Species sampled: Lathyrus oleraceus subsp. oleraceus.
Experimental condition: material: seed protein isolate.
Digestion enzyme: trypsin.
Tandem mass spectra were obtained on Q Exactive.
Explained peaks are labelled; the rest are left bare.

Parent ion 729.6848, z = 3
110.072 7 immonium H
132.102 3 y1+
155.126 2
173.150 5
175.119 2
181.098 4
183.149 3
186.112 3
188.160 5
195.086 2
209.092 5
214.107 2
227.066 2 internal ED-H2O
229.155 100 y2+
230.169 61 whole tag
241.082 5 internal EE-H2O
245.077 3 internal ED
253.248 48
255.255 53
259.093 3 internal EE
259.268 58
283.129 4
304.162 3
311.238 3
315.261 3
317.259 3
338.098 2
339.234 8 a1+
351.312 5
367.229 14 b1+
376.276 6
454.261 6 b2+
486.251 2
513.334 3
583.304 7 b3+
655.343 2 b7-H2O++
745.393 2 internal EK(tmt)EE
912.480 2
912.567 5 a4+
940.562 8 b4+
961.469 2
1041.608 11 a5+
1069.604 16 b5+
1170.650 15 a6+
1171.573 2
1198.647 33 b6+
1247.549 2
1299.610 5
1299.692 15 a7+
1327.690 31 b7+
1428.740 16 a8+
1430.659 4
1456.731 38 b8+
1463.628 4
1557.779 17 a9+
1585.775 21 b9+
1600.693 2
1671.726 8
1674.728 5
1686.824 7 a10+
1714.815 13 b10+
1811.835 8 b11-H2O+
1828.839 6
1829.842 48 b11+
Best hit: (tmt)-HSEK(tmt)EEEEEEDEPL
Chance of being right: 0.99
PTMs: a TMT 6/10/11-plex tag on the N-terminus and a TMT 6/10/11-plex tag on K4
Elemental formula: C86[13C]8H145N19[15N]2O38
Error: +2.6 ppm
Explained intensity: 66%
Neutral mass: 2186.033 Da
Peptide ends: one end was not made by the enzyme